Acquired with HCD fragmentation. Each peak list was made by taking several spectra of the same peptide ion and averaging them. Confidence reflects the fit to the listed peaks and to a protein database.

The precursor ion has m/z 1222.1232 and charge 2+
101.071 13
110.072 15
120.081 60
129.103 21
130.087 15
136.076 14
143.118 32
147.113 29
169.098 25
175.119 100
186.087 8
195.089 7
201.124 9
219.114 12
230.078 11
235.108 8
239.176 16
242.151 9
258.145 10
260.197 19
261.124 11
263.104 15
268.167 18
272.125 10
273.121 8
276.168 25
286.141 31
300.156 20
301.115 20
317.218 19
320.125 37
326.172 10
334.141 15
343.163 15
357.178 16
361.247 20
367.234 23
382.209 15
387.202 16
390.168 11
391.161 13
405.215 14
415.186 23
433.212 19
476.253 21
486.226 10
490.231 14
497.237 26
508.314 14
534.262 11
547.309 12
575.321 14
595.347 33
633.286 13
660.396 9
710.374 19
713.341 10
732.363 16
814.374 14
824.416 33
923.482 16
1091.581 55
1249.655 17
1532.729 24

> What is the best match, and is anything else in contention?
VAFDGLELTFTGTPAVNDSFTLK, probability 99%

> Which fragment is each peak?
120.08 = Imm-F | 129.10 = y1-H2O | 130.09 = y1-NH3 | 143.12 = a2 | 147.11 = y1 | 260.20 = y2 | 268.17 = int. PAV | 286.14 = int. DGL | 300.16 = int. GLE | 320.13 = int. FDG | 334.14 = int. AFD | 357.18 = int. TGTP | 361.25 = y3 | 382.21 = int. PAVN | 391.16 = int. AFDG | 405.22 = a4 | 415.19 = int. DGLE | 433.21 = b4 | 490.23 = b5 | 497.24 = int. PAVND | 508.31 = y4 | 595.35 = y5 | 710.37 = y6 | 732.36 = b7 | 824.42 = y7 | 923.48 = y8 | 1091.58 = y10 | 1249.66 = y12

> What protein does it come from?
Flagellar hook-associated protein 1 (flgK, P33235), residues 392 to 414.